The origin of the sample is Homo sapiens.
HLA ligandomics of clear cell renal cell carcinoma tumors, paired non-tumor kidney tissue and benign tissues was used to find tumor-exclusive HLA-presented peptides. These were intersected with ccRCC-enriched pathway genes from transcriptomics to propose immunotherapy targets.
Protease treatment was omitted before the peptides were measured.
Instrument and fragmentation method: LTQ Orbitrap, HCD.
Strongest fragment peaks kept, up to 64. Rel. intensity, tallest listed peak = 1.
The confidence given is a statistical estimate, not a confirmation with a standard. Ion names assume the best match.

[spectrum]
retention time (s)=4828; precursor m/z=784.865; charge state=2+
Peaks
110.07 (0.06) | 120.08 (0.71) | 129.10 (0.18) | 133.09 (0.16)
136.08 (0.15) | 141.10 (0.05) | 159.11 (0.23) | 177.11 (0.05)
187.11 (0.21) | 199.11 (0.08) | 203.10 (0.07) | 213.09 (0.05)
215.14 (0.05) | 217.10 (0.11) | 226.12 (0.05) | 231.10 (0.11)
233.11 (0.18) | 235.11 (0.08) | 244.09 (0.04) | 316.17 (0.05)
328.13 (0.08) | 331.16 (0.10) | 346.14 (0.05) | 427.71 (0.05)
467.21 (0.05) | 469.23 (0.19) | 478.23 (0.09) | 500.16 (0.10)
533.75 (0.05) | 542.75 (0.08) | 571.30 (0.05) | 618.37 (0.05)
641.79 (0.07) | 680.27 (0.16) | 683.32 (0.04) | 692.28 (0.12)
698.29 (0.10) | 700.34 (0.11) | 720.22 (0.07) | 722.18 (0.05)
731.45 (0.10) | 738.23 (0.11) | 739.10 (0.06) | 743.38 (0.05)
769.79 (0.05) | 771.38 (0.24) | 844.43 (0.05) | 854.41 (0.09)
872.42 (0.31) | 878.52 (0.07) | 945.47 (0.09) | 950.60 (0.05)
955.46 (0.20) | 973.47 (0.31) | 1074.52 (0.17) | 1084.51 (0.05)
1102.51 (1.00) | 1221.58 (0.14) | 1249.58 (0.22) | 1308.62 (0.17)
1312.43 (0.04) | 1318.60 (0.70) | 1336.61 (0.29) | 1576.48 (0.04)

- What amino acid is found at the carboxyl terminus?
  Aspartate, D.

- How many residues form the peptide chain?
  Peptide length = 14 residues.

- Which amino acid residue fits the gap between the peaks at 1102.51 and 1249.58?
  For a gap of 147.07, the match is phenylalanine (F), with residue mass 147.07.

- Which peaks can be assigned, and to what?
  233.11 is y2 | 467.21 is y4 | 571.30 is b5 | 700.34 is b6 | 771.38 is b7 | 872.42 is b8 | 973.47 is b9 | 1102.51 is b10 | 1249.58 is b11 | 1336.61 is b12 | 683.32 is b6-NH3 | 854.41 is b8-H2O | 427.71 is b8-H2O^2 | 955.46 is b9-H2O | 478.23 is b9-H2O^2 | 1084.51 is b10-H2O | 542.75 is b10-H2O^2 | 1318.60 is b12-H2O | 743.38 is a7 | 844.43 is a8 | 945.47 is a9 | 1074.52 is a10 | 1221.58 is a11 | 1308.62 is a12 | 159.11 is int(SV-CO) | 187.11 is int(SV) | 203.10 is int(TT) | 213.09 is int(TE-H2O) | 217.10 is int(FS-H2O) | 231.10 is int(TE) | 235.11 is int(FS) | 120.08 is immonium F

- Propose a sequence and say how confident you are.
  [-17.0265]-QGVFREATTEFSVD
Reliability: 99%

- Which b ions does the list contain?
  b5, b6, b7, b8, b9, b10, b11 and b12.

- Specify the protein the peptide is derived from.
  Filamin-A (FLNA, P21333), residues 1268 to 1281.